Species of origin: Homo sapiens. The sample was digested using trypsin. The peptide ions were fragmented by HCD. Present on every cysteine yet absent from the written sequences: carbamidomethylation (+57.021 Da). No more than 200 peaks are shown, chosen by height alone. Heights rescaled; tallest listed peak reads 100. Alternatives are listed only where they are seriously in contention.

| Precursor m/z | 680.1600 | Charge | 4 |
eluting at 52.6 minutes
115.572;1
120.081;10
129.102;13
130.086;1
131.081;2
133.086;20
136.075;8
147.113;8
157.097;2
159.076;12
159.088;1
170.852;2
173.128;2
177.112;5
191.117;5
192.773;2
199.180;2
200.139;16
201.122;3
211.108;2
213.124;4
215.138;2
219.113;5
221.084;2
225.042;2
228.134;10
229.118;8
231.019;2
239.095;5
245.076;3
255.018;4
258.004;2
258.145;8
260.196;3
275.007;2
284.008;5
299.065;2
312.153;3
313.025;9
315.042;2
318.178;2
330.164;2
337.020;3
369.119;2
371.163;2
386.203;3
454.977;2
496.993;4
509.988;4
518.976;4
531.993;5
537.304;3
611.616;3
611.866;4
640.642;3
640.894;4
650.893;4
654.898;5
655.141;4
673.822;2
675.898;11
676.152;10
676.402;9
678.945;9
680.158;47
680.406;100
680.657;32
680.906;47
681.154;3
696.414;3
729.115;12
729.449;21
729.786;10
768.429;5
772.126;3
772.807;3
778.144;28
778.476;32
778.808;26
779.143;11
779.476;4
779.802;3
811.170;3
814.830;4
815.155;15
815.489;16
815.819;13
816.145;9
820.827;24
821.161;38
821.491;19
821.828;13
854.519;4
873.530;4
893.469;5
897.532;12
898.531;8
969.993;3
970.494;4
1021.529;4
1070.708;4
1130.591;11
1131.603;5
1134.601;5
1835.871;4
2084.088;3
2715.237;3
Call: TGVQFTVKLRLLVKLQELNYNLK (confidence 90%)
PTMs: none
Monoisotopic mass: 2716.6004 Da
Intensity explained: 63%
Species: Homo sapiens
Observed mass: 2716.611 Da
Order not shown by the fragments: T6-K14, E17-N19, Y20-N21
Ion assignments: [(120.081, "imm(F)"), (129.102, "y1-H2O"), (130.086, "y1-NH3"), (131.081, "a2"), (136.075, "imm(Y)"), (147.113, "y1"), (159.076, "b2"), (258.145, "b3"), (260.196, "y2"), (386.203, "b4"), (537.304, "y4"), (640.642, "y21++++"), (640.894, "y21++++ M+1"), (654.898, "y22++++"), (675.898, "precursor-NH3++++"), (676.152, "precursor-NH3++++ M+1"), (676.402, "precursor-NH3++++ M+2"), (680.158, "precursor++++"), (680.406, "precursor++++ M+1"), (680.657, "precursor++++ M+2"), (680.906, "precursor++++ M+3"), (729.115, "y18+++"), (729.449, "y18+++ M+1"), (729.786, "y18+++ M+2"), (778.144, "y19+++"), (778.476, "y19+++ M+1"), (778.808, "y19+++ M+2"), (779.143, "y19+++ M+3"), (820.827, "y20+++"), (821.161, "y20+++ M+1"), (821.491, "y20+++ M+2"), (821.828, "y20+++ M+3"), (893.469, "y7"), (1021.529, "y8"), (1134.601, "y9")]